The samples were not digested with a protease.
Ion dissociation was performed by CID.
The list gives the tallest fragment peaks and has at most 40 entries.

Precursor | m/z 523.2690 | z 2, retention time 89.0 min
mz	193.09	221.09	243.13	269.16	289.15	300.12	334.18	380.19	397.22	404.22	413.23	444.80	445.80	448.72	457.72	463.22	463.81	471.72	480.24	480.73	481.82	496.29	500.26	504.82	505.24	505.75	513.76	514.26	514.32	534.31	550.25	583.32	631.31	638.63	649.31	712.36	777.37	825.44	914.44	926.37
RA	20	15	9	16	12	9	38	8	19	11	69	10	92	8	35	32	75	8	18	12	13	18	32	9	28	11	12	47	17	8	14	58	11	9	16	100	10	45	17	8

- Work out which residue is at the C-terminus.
  Leucine or isoleucine (L/I).

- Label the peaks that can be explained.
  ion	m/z
b(2)	221.09
int(IE)	243.13
y(2)	269.16
b(3)	334.18
y(3)-NH3	380.19
y(3)	397.22
y(7)-H2O^2+	404.22
y(7)^2+	413.23
b(8)-H2O^2+	448.72
b(8)^2+	457.72
b(4)	463.22
y(4)	496.29
precursor-H2O^2+	514.26
b(5)	550.25
y(5)	583.32
b(6)-H2O	631.31
b(6)	649.31
y(6)	712.36
b(7)	777.37
y(7)	825.44
b(8)	914.44

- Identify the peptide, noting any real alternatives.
  GYIESVQHI
Assignment confidence: firm

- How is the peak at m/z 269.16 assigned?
  That peak, m/z 269.16, is y(2): the last 2 residues (HI), charge 1+.

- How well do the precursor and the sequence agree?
  Theoretical m/z = 523.2693, thus error = -0.5 ppm.

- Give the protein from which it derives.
  Mitochondrial genome maintenance exonuclease 1 (MGME1, Q9BQP7), residues 204 to 212.